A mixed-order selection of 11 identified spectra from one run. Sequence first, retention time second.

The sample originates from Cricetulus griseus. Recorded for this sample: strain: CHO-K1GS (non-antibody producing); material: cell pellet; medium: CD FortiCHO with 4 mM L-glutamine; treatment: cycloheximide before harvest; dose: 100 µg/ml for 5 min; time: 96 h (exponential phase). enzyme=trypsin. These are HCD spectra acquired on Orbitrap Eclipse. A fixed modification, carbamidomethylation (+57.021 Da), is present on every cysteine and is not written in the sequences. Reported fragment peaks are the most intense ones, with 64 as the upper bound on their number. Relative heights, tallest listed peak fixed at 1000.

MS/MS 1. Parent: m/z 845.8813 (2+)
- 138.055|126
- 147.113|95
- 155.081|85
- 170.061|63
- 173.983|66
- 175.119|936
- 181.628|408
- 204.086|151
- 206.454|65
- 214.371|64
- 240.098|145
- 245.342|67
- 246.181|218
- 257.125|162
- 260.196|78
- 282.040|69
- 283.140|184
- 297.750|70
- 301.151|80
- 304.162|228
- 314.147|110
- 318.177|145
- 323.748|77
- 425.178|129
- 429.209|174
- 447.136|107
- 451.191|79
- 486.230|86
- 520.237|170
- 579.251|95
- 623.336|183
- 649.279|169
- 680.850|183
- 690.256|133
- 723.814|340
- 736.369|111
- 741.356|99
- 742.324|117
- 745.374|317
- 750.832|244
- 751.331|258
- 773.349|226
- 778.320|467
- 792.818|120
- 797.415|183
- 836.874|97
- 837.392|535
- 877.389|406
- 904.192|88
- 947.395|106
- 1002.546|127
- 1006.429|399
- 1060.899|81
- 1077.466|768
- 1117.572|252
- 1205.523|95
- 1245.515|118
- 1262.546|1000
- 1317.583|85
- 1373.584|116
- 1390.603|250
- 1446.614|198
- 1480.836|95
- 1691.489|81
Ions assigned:
* 1262.546 = y11
* 175.119 = y1
* 1077.466 = y9
* 778.320 = y6
* 877.389 = y7
* 1006.429 = y8
* 751.331 = y13-NH3 2+
* 1390.603 = y12
* 750.832 = y13-H2O 2+
* 304.162 = y2
* 283.140 = b3-H2O
* 429.209 = b4
* 520.237 = y4
* 649.279 = y5
* 257.125 = internal QQ
* 1245.515 = y11-NH3
* 1373.584 = y12-NH3
* 314.147 = internal QQG
* 836.874 = prec-H2O 2+
* 1205.523 = y10
* 486.230 = b5
* 155.081 = b2-H2O
* 301.151 = b3
Candidate: ATQQGQAEVEETDER
Match confidence: firm, 99%
Likely interfering peptide: SDEDKDKEGEALEVK (2+, m/z 846.40): y1 147.113, y2 246.181, b4 447.136, b6 690.256, b8 947.395, y9 1002.546, y10 1117.572, b12 1317.583, b13 1446.614
RT: 21.4 min

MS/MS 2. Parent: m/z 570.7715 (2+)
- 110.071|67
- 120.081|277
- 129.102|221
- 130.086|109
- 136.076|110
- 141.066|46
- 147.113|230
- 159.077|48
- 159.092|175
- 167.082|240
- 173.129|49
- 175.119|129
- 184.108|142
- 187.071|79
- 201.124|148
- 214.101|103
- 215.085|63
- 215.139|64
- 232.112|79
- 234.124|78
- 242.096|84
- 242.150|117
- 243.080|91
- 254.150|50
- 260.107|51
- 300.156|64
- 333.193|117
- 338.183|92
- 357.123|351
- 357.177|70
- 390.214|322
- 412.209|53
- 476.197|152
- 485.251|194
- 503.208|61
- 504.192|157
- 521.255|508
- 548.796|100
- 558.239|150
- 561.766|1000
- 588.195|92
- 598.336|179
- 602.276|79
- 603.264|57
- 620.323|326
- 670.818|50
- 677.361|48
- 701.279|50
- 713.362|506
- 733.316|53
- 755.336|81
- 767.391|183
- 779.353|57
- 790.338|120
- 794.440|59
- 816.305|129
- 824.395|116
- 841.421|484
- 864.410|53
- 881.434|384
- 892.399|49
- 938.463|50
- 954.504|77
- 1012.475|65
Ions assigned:
* 561.766 = prec-H2O 2+
* 521.255 = y4
* 881.434 = y7
* 357.123 = b3-NH3
* 620.323 = y5
* 390.214 = y3
* 120.081 = imm. F
* 147.113 = y1
* 129.102 = y1-H2O
* 767.391 = y6
* 159.092 = imm. W
* 504.192 = b4-NH3
* 790.338 = b7-H2O
* 333.193 = y2
* 130.086 = y1-NH3
* 243.080 = b2-NH3
* 242.096 = b2-H2O
* 602.276 = b5-H2O
* 232.112 = a2
* 1012.475 = y8
* 503.208 = b4-H2O
* 603.264 = b5-NH3
* 864.410 = y7-NH3
* 733.316 = b6-H2O
* 260.107 = b2
Candidate: QMNFVMGWK
Match confidence: firm, 99%
RT: 73.1 min

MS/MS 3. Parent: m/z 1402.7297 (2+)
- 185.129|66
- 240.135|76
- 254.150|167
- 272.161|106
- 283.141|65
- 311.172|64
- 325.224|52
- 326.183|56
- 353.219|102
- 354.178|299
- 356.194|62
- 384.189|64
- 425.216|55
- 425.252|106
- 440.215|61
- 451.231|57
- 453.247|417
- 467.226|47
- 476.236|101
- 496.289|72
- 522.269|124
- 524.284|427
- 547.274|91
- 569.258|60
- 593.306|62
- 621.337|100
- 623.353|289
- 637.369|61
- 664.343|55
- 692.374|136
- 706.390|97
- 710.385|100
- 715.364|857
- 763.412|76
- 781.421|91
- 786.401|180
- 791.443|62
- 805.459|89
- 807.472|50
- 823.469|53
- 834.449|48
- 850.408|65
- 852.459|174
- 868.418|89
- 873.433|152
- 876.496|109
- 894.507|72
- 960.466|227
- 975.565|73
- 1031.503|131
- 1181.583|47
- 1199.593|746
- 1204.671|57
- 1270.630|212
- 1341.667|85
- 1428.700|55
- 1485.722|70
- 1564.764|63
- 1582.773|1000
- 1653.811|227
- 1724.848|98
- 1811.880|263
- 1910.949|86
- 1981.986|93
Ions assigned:
* 1582.773 = y18
* 715.364 = y7
* 1199.593 = y13
* 453.247 = internal PAGGAV
* 354.178 = internal PAGGA
* 1811.880 = y21
* 960.466 = y10
* 1653.811 = y19
* 1270.630 = y14
* 786.401 = y8
* 254.150 = b3-H2O
* 873.433 = y9
* 1031.503 = y11
* 876.496 = b11-H2O
* 272.161 = b3
* 353.219 = b4-H2O
* 476.236 = y4
* 1724.848 = y20
* 706.390 = b9-H2O
* 1981.986 = y23
* 547.274 = y5
* 805.459 = b10-H2O
* 1910.949 = y22
* 1341.667 = y15
* 240.135 = internal AAP
* 975.565 = b12-H2O
* 894.507 = b11
* 1485.722 = y17
* 185.129 = b2
* 283.141 = internal PAGG
* 311.172 = internal AAPA
* 384.189 = internal PGSAA
* 1564.764 = y18-H2O
* 440.215 = internal PAAAE
* 569.258 = internal PAAAEE
* 1204.671 = b15-H2O
* 1428.700 = y16
* 823.469 = b10
* 1181.583 = y13-H2O
Candidate: LASVPAGGAVAVSAAPGSAAPAASSAPAAAEEK
Match confidence: firm, 99%
RT: 60.8 min

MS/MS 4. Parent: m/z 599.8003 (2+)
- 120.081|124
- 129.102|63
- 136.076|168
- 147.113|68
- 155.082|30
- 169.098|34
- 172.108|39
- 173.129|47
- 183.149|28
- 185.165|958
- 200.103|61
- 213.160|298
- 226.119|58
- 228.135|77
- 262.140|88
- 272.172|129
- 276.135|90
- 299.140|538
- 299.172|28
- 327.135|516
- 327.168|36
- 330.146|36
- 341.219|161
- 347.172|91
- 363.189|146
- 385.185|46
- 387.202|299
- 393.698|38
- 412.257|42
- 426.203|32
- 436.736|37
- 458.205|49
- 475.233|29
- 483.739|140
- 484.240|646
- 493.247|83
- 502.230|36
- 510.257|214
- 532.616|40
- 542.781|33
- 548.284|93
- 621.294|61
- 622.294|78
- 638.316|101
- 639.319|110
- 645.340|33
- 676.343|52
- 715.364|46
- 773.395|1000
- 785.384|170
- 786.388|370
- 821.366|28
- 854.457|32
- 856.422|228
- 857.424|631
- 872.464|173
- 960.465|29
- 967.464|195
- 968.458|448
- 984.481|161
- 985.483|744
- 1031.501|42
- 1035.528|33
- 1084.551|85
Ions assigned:
* 773.395 = y6
* 299.140 = a2
* 327.135 = b2
* 387.202 = y6 2+
* 872.464 = y7
* 136.076 = imm. Y
* 272.172 = y2
* 120.081 = imm. F
* 548.284 = y4
* 676.343 = y5
* 436.736 = y7 2+
* 502.230 = internal PQFE
* 1035.528 = y8
* 426.203 = b3
* 854.457 = y7-H2O
Candidate: YYVPQFEPR
Match confidence: firm, 99%
Likely interfering peptide: LVQAFQFTDK (2+, m/z 598.82): y1 147.113, b2 213.160, y2 262.140, b3 341.219, y3 363.189, b4 412.257, y4 510.257, y5 638.316, y6 785.384, y7 856.422, y8 984.481
RT: 60.7 min

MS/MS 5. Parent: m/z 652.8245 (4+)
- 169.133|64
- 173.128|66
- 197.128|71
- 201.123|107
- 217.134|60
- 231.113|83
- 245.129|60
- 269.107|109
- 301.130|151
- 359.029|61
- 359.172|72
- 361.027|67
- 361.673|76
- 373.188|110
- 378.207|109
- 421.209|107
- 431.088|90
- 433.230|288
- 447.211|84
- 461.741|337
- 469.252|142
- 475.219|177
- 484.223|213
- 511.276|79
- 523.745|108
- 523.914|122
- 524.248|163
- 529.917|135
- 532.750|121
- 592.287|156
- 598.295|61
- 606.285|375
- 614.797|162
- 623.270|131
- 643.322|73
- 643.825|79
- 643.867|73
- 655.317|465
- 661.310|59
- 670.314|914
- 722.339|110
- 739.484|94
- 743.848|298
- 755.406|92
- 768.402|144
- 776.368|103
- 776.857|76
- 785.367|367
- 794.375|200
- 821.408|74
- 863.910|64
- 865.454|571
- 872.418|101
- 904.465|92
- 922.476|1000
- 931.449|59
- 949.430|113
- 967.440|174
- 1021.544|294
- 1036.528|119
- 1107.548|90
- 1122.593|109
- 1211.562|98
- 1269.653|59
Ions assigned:
* 922.476 = y10
* 670.314 = b12 2+
* 865.454 = y9
* 655.317 = y7
* 606.285 = b11 2+
* 785.367 = b14-H2O 2+
* 461.741 = y10 2+
* 743.848 = b13 2+
* 1021.544 = y11
* 433.230 = y9 2+
* 484.223 = b9 2+
* 794.375 = b14 2+
* 475.219 = b9-H2O 2+
* 967.440 = b9
* 524.248 = internal FQFT
* 301.130 = b2
* 768.402 = y8
* 469.252 = y5
* 529.917 = b14 3+
* 623.270 = b5
* 532.750 = b10 2+
* 949.430 = b9-H2O
* 722.339 = b6
* 373.188 = internal PFQ
* 1122.593 = y12
* 523.745 = b10-H2O 2+
* 201.123 = internal VT
* 872.418 = b16 2+
* 1211.562 = b11
* 904.465 = y10-H2O
* 447.211 = b12 3+
* 511.276 = y11 2+
* 361.673 = b6 2+
* 173.128 = internal VT-CO
* 863.910 = b16-NH3 2+
* 598.295 = y6
* 245.129 = internal PF
* 217.134 = internal PF-CO
* 661.310 = b12-H2O 2+
* 1269.653 = y13
Candidate: YHGQHVTGSPFQFTVGPLGEGGAHK
Match confidence: firm, 99%
RT: 56.0 min

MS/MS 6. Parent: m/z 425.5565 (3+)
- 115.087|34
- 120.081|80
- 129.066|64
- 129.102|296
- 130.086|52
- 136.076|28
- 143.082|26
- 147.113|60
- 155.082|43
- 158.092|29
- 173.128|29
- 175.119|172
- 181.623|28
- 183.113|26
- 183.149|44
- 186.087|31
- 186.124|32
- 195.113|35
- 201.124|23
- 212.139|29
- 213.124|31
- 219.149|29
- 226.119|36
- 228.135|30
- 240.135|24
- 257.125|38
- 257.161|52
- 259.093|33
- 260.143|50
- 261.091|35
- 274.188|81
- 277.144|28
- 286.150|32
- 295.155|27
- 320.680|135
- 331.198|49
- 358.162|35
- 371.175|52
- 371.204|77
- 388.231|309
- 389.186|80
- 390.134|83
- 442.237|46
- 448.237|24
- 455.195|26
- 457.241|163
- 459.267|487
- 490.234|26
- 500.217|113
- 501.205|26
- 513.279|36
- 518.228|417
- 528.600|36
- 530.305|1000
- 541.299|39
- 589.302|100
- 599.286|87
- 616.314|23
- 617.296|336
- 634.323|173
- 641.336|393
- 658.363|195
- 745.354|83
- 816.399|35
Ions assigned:
* 530.305 = y5
* 459.267 = y4
* 518.228 = b4
* 641.336 = y6-NH3
* 617.296 = b5
* 388.231 = y3
* 658.363 = y6
* 175.119 = y1
* 500.217 = b4-H2O
* 589.302 = a5
* 599.286 = b5-H2O
* 390.134 = internal MEE
* 745.354 = b6
* 274.188 = y2
* 389.186 = b3
* 371.204 = y3-NH3
* 257.161 = y2-NH3
* 371.175 = b3-H2O
* 260.143 = b2
* 442.237 = y4-NH3
* 257.125 = internal AAN
* 513.279 = y5-NH3
* 358.162 = internal EEV
* 816.399 = b7
* 261.091 = internal ME
* 115.087 = internal AA-CO
* 259.093 = internal EE
* 186.087 = internal AN
* 228.135 = internal VQ
* 158.092 = y1-NH3
* 490.234 = a4
* 143.082 = internal AA
* 501.205 = b4-NH3
Candidate: KMEEVQAANVR
Match confidence: firm, 99%
RT: 17.8 min

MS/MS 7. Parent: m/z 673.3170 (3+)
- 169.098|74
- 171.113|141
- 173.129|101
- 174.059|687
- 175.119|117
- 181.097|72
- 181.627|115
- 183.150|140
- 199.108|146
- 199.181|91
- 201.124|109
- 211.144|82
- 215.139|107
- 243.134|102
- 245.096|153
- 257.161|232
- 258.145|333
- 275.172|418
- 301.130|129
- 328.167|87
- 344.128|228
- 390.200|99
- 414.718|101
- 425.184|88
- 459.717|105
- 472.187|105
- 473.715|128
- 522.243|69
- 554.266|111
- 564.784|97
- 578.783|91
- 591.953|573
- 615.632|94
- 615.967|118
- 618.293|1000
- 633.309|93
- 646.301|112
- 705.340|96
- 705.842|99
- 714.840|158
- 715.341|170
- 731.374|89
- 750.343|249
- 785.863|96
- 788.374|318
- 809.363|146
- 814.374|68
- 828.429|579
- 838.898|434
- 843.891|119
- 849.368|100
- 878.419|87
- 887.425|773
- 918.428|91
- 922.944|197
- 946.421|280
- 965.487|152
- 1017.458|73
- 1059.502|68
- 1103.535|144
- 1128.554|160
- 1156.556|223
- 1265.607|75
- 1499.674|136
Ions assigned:
* 618.293 = y5
* 887.425 = y14 2+
* 174.059 = b1
* 828.429 = y7
* 591.953 = y14 3+
* 838.898 = y13 2+
* 275.172 = y2
* 258.145 = y2-NH3
* 788.374 = y12 2+
* 257.161 = y2-H2O
* 344.128 = internal PMD
* 922.944 = y15 2+
* 715.341 = y11 2+ isotope
* 1128.554 = y9
* 714.840 = y11 2+
* 245.096 = b2
* 965.487 = y8
* 199.108 = internal PT
* 809.363 = internal PTFYHY
* 171.113 = internal PT-CO
* 183.150 = internal PL-CO
* 301.130 = internal YH
* 615.967 = y15 3+ isotope
* 646.301 = internal PTFYH
* 554.266 = internal PLPMD
* 472.187 = internal PMDQ
* 414.718 = y7 2+
* 705.842 = y11-H2O 2+
* 390.200 = y3
* 564.784 = y9 2+
* 615.632 = y15 3+
* 633.309 = y10 2+
* 731.374 = y6
* 425.184 = b4-H2O
* 878.419 = y14-H2O 2+
* 211.144 = internal PL
* 1265.607 = y10
* 169.098 = internal AP
* 181.097 = internal PT-H2O
Candidate: [+42.0106]-MAPTFYHYHPLPMDQK
Match confidence: firm, 99%
RT: 72.0 min

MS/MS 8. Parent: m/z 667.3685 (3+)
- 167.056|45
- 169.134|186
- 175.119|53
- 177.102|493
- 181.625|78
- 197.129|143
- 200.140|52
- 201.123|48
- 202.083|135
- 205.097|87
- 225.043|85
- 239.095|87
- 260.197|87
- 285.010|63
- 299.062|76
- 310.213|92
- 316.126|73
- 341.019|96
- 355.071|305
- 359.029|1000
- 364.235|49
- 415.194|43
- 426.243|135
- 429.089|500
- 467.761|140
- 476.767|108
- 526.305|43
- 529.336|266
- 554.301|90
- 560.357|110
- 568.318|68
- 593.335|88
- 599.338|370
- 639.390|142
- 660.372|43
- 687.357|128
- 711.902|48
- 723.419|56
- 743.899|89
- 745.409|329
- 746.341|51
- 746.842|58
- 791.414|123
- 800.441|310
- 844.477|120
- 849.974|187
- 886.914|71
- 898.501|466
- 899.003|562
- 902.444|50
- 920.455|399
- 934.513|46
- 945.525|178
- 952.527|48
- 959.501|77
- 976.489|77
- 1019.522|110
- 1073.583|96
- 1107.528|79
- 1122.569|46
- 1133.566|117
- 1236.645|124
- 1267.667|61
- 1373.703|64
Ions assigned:
* 899.003 = y16 2+ isotope
* 177.102 = a2
* 898.501 = y16 2+
* 599.338 = y16 3+
* 745.409 = y7
* 800.441 = y14 2+
* 529.336 = y5
* 849.974 = y15 2+
* 945.525 = y9
* 687.357 = y12 2+
* 1236.645 = y11
* 844.477 = y8
* 560.357 = internal PVLLH
* 1073.583 = y10
* 310.213 = internal PVL
* 743.899 = y13 2+
* 205.097 = b2
* 260.197 = y2
* 1373.703 = y12
* 723.419 = internal PVLLHY
* 364.235 = internal LLH
Candidate: GFPVLLHYQTVSEPATIK
Match confidence: firm, 99%
Likely interfering peptide: SNNVEMDWVLK (2+, m/z 667.83): b2 202.083, b3 316.126, b4 415.194, y5 660.372, y6 791.414, y7 920.455, y8 1019.522, y9 1133.566
RT: 73.1 min

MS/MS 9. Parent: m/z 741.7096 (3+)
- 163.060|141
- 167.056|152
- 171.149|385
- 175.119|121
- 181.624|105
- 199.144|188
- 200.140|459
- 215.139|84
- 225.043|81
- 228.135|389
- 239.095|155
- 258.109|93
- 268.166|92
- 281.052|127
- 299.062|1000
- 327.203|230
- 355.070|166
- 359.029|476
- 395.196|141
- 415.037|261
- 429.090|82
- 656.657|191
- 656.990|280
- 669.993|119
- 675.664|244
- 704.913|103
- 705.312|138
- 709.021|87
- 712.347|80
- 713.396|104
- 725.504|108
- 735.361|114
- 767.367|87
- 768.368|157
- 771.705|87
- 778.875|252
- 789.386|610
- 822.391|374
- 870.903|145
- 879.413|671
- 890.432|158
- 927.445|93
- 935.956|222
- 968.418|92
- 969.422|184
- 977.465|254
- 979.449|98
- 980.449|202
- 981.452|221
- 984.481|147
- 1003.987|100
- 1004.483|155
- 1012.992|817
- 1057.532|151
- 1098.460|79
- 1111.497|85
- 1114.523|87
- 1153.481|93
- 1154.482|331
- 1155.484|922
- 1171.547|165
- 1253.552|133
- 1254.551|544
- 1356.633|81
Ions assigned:
* 1012.992 = y21 2+
* 879.413 = y18 2+
* 789.386 = y8
* 171.149 = a2
* 822.391 = y17 2+
* 656.990 = y20 3+ isotope
* 977.465 = y10
* 778.875 = y16 2+
* 675.664 = y21 3+
* 935.956 = y19 2+
* 656.657 = y20 3+
* 199.144 = b2
* 1171.547 = y12
* 890.432 = y9
* 1004.483 = y21-NH3 2+
* 984.481 = y20 2+
* 870.903 = y18-NH3 2+
* 395.196 = y8 2+
* 175.119 = y1
* 735.361 = y15 2+
* 1003.987 = y21-H2O 2+
* 927.445 = y19-NH3 2+
* 268.166 = internal GPL
* 1114.523 = y11
Candidate: VVGPLNSSANLGHSTPASSGSQR
Match confidence: firm, 99%
RT: 38.1 min

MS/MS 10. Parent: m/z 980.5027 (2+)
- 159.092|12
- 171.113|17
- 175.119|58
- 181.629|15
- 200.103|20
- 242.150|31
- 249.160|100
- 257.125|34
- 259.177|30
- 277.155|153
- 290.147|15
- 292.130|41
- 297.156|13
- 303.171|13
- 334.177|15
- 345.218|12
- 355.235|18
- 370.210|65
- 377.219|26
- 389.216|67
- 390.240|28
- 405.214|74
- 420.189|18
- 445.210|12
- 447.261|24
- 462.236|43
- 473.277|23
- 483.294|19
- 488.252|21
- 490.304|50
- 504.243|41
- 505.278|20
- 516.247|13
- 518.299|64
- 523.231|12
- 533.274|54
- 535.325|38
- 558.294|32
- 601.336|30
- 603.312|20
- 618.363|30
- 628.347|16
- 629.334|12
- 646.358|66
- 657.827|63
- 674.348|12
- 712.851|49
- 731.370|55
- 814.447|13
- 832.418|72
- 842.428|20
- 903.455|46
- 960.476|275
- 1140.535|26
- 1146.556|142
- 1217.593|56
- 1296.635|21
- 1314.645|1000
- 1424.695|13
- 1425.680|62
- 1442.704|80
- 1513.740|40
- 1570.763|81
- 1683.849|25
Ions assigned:
* 1314.645 = y13
* 960.476 = y10
* 277.155 = b2
* 1146.556 = y11
* 249.160 = a2
* 1570.763 = y16
* 1442.704 = y14
* 832.418 = y8
* 389.216 = y3
* 646.358 = b6
* 370.210 = internal LGAQ
* 518.299 = b5
* 657.827 = y13 2+
* 1425.680 = y14-NH3
* 175.119 = y1
* 1217.593 = y12
* 731.370 = y7
* 490.304 = a5
* 712.851 = y14-H2O 2+
* 903.455 = y9
* 504.243 = y4
* 1513.740 = y15
* 257.125 = internal GAQ
* 242.150 = internal LGA
* 618.363 = a6
* 390.240 = b3
* 1683.849 = y17
* 447.261 = b4
* 1296.635 = y13-H2O
* 842.428 = y17 2+
* 603.312 = y5
* 200.103 = internal AQ
* 355.235 = internal LLGA
* 171.113 = internal LG
* 628.347 = b6-H2O
* 290.147 = y2
* 1424.695 = y14-H2O
* 297.156 = internal AQP
* 814.447 = b8
* 629.334 = b6-NH3
* 674.348 = y6
* 159.092 = imm. W
Candidate: YLLGAQPAWGATGAVDVDR
Match confidence: firm, 99%
RT: 81.9 min

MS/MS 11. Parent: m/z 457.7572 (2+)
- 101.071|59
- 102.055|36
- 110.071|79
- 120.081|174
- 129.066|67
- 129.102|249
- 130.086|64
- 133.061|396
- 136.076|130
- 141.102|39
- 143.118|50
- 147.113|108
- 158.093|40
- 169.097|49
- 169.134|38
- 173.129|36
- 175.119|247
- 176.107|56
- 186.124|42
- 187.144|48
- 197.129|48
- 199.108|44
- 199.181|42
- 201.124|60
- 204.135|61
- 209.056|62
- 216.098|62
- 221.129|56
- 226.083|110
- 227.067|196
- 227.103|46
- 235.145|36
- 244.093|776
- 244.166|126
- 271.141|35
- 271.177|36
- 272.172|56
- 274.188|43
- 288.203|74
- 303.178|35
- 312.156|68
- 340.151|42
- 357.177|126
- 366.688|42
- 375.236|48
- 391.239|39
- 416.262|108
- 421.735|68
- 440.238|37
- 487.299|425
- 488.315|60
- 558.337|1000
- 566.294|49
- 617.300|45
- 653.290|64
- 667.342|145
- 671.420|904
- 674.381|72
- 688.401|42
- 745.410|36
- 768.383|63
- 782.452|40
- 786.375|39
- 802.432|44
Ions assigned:
* 558.337 = y5
* 671.420 = y6
* 244.093 = b2
* 487.299 = y4
* 175.119 = y1
* 227.067 = b2-NH3
* 357.177 = b3
* 226.083 = b2-H2O
* 416.262 = y3
* 288.203 = y2
* 216.098 = a2
* 101.071 = imm. Q
* 340.151 = b3-NH3
* 158.093 = y1-NH3
* 782.452 = y7-NH3
* 271.177 = y2-NH3
* 271.141 = internal AAQ
Candidate: DQLAAQIR
Match confidence: firm, 99%
RT: 35.4 min